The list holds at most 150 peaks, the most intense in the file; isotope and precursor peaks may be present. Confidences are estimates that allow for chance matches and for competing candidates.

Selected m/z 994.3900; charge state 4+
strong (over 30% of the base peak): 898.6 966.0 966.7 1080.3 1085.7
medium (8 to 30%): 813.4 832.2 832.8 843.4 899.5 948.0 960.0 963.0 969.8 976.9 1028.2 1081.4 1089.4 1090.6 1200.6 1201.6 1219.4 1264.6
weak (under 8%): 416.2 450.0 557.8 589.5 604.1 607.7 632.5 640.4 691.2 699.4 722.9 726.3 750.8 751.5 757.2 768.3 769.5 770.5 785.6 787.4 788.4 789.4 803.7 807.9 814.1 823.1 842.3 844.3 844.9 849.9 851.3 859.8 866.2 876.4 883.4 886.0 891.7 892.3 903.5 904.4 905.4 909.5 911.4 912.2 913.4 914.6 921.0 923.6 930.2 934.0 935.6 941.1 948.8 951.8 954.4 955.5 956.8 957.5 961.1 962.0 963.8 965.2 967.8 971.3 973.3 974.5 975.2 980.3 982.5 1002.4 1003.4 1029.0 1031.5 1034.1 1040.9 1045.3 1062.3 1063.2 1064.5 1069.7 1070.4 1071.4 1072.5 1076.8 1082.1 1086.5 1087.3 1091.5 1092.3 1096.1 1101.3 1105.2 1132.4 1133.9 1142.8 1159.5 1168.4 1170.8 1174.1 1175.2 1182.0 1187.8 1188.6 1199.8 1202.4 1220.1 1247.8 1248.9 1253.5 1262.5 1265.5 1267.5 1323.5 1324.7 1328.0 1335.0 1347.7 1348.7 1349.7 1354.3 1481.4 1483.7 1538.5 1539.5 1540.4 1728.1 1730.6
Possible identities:
1. GDGWHC[Carbamidomethyl]EC[Trioxidation]SPGSC[Carbamidomethyl]GPGLDC[Carbamidomethyl]VPEGDALVC[Carbamidomethyl]ADPC[Carbamidomethyl]QAHR (0.40)
2. something unlisted (0.60)
Labelled peaks:
- y22(3+), 813.4
- y23(3+), 832.2
- b7, 842.3
- y16(2+), 898.6
- y17(2+), 948.0
- y27-18(3+), 960.0
- y27(3+), 966.0
- y18(2+), 1028.2
- b9-18, 1062.3
- b9-18 isotope, 1063.2
- b9, 1080.3
- b9 isotope, 1081.4
- y19(2+), 1085.7
- y22(2+), 1219.4
- b14, 1538.5
- b14 isotope, 1539.5

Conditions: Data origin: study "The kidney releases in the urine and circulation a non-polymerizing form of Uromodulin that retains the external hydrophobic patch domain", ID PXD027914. Source organism: Homo sapiens. Conditions of this sample: method: Orbitrap Fusion Lumos, trypsin digest, CID. Proteolysis was carried out with trypsin. The spectra were recorded with CID fragmentation. Fragments were measured at unit resolution, so match them within 0.5 m/z.